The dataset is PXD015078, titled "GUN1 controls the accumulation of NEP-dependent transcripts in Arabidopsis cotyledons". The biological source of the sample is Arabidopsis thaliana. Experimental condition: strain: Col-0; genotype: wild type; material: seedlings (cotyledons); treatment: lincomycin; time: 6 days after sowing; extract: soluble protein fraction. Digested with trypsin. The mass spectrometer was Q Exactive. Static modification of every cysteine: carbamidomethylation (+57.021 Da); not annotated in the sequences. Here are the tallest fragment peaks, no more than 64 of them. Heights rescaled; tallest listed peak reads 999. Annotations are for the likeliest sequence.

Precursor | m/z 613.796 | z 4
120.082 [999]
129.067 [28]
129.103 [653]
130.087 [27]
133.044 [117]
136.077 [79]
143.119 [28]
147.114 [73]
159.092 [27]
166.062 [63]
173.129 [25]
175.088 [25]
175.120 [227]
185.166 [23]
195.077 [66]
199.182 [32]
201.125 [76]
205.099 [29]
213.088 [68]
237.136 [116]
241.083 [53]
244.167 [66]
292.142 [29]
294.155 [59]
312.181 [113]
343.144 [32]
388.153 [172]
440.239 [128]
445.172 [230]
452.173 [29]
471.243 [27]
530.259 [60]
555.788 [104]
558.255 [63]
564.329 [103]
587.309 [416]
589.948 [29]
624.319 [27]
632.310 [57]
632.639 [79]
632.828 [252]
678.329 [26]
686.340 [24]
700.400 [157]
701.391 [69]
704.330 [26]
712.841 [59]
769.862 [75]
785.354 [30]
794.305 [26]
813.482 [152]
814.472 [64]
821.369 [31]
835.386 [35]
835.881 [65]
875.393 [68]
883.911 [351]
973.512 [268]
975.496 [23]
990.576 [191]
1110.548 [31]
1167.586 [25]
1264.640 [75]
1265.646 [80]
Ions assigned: y1 at 175.120, y2 at 312.181, y3 at 440.239, y4 at 587.309, y4^2 at 294.155, y5 at 700.400, y6 at 813.482, y7 at 973.512, y8 at 1110.548, y8^2 at 555.788, y9 at 1167.586, y10 at 1264.640, y10^2 at 632.828, y11^2 at 712.841, y12^2 at 769.862, y13^2 at 835.386, y14^2 at 883.911, y15^3 at 632.310, b2 at 241.083, b3 at 388.153, b4 at 445.172, b5 at 558.255, y10-17^2 at 624.319, y11-17^2 at 704.330, y14-17^2 at 875.393, a2 at 213.088, internal FG at 205.099, internal PGH at 292.142, internal PMN at 343.144, internal CPGH at 452.173, internal KPMN at 471.243, imm(F) at 120.082, imm(C(cam)) at 133.044, y15^3 iso1 at 632.639, y13^2 iso1 at 835.881, y10 iso1 at 1265.646
Sequence: (pyro)-QEFGLKPMNCPGHCLIFQHR (high)
Share of listed intensity explained: 70%
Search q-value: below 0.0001
Stretches of unproven order: Q1-E2